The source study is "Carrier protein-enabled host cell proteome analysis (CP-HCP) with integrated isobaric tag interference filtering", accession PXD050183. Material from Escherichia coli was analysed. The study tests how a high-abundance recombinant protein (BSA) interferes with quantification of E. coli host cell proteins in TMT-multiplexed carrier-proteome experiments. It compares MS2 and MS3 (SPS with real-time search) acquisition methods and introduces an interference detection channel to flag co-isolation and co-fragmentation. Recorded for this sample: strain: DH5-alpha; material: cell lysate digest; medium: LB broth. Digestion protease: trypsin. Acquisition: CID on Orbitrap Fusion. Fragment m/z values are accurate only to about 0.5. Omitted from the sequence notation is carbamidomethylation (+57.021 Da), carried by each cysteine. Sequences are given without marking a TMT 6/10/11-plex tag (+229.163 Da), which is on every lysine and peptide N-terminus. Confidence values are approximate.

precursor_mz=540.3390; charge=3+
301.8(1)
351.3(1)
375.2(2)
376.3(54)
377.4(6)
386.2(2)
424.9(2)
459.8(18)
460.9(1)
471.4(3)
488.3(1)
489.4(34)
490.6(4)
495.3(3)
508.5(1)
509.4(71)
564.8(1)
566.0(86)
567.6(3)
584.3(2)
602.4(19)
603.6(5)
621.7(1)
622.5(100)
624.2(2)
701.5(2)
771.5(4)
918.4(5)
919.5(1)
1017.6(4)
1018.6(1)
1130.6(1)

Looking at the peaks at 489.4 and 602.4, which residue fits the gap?
Observed 113.0, residue mass 113.1, matched to leucine or isoleucine (L/I).

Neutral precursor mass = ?
Computed: 1617.995 Da. Method: (m/z − 1.00728) × 3.

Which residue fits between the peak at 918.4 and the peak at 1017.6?
That is a gap of 99.2, so it matches valine (V) (residue mass 99.1).

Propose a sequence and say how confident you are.
DGQIQFVLLK (firm)

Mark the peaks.
376.3 y1; 386.2 b5^2+; 424.9 y5^2+; 459.8 b6^2+; 471.4 y2-H2O; 489.4 y2; 509.4 b7^2+; 566.0 b8^2+; 602.4 y3; 603.6 y3 13C; 622.5 b9^2+; 701.5 y4; 771.5 b5; 918.4 b6; 919.5 b6 13C; 1017.6 b7; 1018.6 b7 13C; 1130.6 b8

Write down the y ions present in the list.
y1, y2, y3, y4 and y5.